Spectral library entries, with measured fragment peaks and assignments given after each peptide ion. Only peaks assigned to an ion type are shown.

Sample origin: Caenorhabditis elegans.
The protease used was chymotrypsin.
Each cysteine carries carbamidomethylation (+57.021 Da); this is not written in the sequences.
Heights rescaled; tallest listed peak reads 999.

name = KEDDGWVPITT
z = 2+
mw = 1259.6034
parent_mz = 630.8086
mass      Height    Annotation
120.07    173       y1
159.09    999       immonium W
203.10    581       y2-H2O
221.11    562       y2
312.19    298       int. PIT
413.24    148       y4-H2O
431.25    164       y4
474.16    117       int. DDGW
488.20    135       b4
703.30    136       a6
713.30    123       b6-H2O
731.30    355       b6
802.38    266       a7
812.36    144       b7-H2O
830.37    975       b7
1040.51   119       b9
Reliability: confident

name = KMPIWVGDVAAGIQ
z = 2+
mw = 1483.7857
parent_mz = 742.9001
mass      Height    Annotation
130.05    480       y1-NH3
143.12    62        int. VA-CO
147.08    999       y1
159.09    124       immonium W
171.11    49        int. VA
183.15    160       int. PI-CO
211.14    217       int. PI
260.16    171       y2
272.12    115       int. VGD
343.16    84        int. GDVA
397.22    180       int. PIW
458.20    66        int. WVGD
496.29    191       int. PIWV
553.32    72        int. PIWVG
656.36    53        b5
668.34    169       int. PIWVGD
755.43    87        b6
927.48    155       b8
1026.54   145       b9
1079.58   51        b10-H2O
1097.59   138       b10
1168.62   90        b11
1207.63   54        b12-H2O
1225.65   367       b12
1338.73   82        b13
Reliability: confident